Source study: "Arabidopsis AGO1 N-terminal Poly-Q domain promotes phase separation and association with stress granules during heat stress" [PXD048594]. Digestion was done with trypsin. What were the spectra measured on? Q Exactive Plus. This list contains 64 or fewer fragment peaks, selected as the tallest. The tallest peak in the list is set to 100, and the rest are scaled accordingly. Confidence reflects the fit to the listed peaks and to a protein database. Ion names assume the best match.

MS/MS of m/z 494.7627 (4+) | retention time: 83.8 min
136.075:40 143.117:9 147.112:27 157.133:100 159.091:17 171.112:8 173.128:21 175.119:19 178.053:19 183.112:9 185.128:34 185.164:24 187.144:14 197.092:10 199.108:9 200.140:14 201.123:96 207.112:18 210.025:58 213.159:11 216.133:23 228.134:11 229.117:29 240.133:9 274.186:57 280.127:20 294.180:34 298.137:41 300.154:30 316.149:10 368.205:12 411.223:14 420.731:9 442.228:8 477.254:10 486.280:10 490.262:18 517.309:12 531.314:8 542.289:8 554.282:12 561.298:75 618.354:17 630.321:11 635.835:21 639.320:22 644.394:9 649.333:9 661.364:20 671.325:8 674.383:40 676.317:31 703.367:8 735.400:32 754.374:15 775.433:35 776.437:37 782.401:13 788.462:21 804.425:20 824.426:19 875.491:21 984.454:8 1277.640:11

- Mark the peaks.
  147.112 = y1 +K, 294.180 = y2 +F, 735.400 = y6, 368.205 = y6++, 1277.640 = y12, 639.320 = y12++, 703.367 = y13++ +K, 782.401 = y15++ +AS, 185.128 = b2 +AL, 300.154 = b3 +D, 542.289 = b11++, 630.321 = y12-H2O++, 157.133 = a2, 490.262 = p-H2O++++, 442.228 = internal-SKPE

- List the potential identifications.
  ALDLASKPEGTGTPTKDFK
Probability correct: 99%

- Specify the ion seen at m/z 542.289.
  m/z 542.289 is labelled b11++, which refers to the first 11 residues (ALDLASKPEGT), charge 2+.

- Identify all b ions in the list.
  b2, b3 and b11.

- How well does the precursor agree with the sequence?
  With a calculated m/z of 494.7638, the error comes to -2.3 ppm.